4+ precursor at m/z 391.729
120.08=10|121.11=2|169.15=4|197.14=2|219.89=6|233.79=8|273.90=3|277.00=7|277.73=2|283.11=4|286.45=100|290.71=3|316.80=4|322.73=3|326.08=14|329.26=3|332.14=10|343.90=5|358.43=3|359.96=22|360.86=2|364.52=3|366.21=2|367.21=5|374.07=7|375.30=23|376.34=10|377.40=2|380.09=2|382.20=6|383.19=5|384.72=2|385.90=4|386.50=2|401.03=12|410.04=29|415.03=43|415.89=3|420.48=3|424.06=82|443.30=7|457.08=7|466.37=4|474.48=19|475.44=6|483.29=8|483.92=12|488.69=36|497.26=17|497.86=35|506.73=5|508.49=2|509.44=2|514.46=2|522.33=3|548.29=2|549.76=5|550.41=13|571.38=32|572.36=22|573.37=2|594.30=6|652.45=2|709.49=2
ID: (+229.16)-VHSVGHFPVSIR
Reliability: 99%
Next best: none found
Bond coverage: 8 of 11; Protein's organism: Homo sapiens; Observed mass: 1562.887 Da; Residues whose order the peaks leave open: S3-V4, S10-R12
Fragment annotation:
375.30	y3
474.48	y4
571.38	y5
359.96	y6^2+
329.26	b1
466.37	b2
652.45	b4
709.49	b5
424.06	b6^2+
415.03	b6-18^2+
332.14	b7^3+ or y9-18^3+
497.26	b7^2+ or y9-18^2+
120.08	F immonium
475.44	y4 iso1

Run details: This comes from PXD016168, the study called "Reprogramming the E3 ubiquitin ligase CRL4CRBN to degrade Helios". Sample species: Homo sapiens. Sample conditions: run type: fraction series; strain: Jurkat; material: cells; health: T-cell acute lymphoblastic leukemia cell line; time: 4 hours; tmt channels: vehicle (DMSO) x3, ALV1 1 µM, ALV2 1 µM; fraction: 17. Peptides were generated by digestion with trypsin. The fragmentation method was CID, and the measurements were made on Orbitrap Fusion Lumos. Fragments were measured at unit resolution, so match them within 0.5 m/z.